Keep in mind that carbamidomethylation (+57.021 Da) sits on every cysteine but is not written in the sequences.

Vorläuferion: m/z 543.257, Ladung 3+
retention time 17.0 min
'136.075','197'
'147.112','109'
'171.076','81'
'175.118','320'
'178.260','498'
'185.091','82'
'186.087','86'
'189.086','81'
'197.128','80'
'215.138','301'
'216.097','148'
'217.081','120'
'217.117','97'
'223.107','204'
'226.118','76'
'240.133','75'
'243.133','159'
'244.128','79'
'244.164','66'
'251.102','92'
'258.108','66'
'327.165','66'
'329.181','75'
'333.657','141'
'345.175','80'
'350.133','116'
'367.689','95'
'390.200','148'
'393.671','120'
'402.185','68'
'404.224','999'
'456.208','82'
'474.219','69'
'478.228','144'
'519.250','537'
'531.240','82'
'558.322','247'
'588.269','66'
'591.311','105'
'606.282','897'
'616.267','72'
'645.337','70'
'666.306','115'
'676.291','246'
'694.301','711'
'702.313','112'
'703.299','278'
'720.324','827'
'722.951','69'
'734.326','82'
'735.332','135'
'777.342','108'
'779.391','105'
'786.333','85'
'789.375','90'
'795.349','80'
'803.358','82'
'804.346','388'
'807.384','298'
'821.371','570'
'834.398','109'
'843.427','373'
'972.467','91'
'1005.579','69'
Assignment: TDKEGYITNSDGTAR (prob. 99%)
Chemical formula: C66H106N20O28
Theoretical neutral mass: 1626.7485 Da
Share of listed intensity explained: 68%
Bond coverage: 11 of 14
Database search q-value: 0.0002
Precursor neutral mass: 1626.749 Da
Order not shown by the fragments: T1-D2, G12-A14
Explained peaks:
136.075,immonium Y
175.118,y_1
189.086,a_2
197.128,internal-IT-H2O
215.138,internal-IT
216.097,internal-TN
217.081,b_2
244.128,internal-DK
327.165,b_3-H2O
329.181,internal-ITN
345.175,b_3
350.133,internal-EGY
402.185,y_8-H2O^2
404.224,y_4
456.208,b_4-H2O
474.219,b_4
478.228,internal-KEGY
519.250,y_5
531.240,b_5
588.269,y_6-H2O
606.282,y_6
666.306,a_6
676.291,b_6-H2O
694.301,b_6
702.313,y_7-H2O
703.299,y_7-NH3
720.324,y_7
779.391,a_7
789.375,b_7-H2O
803.358,y_8-H2O
804.346,y_8-NH3
807.384,b_7
821.371,y_8

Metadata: Digestion was done with trypsin. Fragmentation by HCD; spectra measured on Orbitrap Fusion Lumos.